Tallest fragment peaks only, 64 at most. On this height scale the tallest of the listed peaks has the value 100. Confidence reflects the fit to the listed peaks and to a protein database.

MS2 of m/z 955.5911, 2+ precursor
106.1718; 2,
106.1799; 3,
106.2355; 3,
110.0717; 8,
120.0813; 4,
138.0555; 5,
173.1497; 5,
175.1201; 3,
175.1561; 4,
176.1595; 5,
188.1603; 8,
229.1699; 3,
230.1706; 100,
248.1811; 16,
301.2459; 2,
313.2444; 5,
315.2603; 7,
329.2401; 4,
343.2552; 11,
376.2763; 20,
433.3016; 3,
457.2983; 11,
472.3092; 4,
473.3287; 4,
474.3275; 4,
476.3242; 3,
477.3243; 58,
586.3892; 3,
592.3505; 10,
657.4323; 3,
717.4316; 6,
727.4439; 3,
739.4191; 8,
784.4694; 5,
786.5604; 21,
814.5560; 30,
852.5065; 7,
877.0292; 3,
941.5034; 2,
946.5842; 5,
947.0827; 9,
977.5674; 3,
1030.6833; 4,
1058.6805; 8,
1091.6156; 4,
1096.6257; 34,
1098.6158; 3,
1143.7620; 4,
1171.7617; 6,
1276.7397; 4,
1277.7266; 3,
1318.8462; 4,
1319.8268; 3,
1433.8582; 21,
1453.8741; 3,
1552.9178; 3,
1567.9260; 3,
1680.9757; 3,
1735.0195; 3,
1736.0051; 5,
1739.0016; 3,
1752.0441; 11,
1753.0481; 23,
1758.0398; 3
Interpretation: [TMT6plex]-LNK[TMT6plex]PFLFDTK[TMT6plex], probability 99%
Modifications: a TMT 6/10/11-plex tag on the N-terminus, a TMT 6/10/11-plex tag on K3 and a TMT 6/10/11-plex tag on K10
Monoisotopic mass: 1909.1646 Da
Share of listed intensity explained: 70%
Cleavages seen: 8 of 9
Species: Homo sapiens
Neutral mass: 1909.168 Da
Order taken from the database: P4-F5
Assigned peaks: [(230.1706, "whole tag"), (477.3243, "y2"), (1096.6257, "y7"), (814.5560, "b3"), (1433.8582, "b8"), (786.5604, "a3"), (376.2763, "y1"), (343.2552, "b1"), (457.2983, "b2"), (592.3505, "y3"), (947.0827, "prec-NH3++"), (1058.6805, "b5"), (739.4191, "y4"), (315.2603, "a1"), (852.5065, "y5"), (1171.7617, "b6"), (717.4316, "b8++"), (784.4694, "y9++"), (946.5842, "prec-H2O++"), (1143.7620, "a6"), (120.0813, "imm F"), (1030.6833, "a5"), (472.3092, "internal-NK[TMT6plex]"), (727.4439, "y8++"), (1453.8741, "y8"), (1567.9260, "y9"), (586.3892, "b6++")]

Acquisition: Species: Homo sapiens. Experimental condition: run type: fraction series; material: synovial tissue; mixed groups: rheumatoid arthritis pools and osteoarthritis pools; extract: high pH reversed-phase peptide fraction. Digestion enzyme: trypsin. Instrument: Q Exactive; fragmentation: HCD.